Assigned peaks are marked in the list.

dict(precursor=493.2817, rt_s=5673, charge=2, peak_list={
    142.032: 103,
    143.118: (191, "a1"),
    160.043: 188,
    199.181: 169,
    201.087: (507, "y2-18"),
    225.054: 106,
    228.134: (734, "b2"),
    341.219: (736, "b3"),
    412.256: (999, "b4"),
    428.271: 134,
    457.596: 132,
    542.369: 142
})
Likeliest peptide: (+57.02)-LGLALELEA
Est. probability: 40%
Runners-up: none
Precursor neutral mass: 984.549 Da

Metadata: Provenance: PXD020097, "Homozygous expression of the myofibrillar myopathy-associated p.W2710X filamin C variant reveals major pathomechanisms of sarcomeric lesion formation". Derived from Mus musculus. Sample conditions: material: soleus muscle fiber sarcoplasm, laser-microdissected; extract: tryptic digest. Digestion: trypsin. MS used: Q Exactive.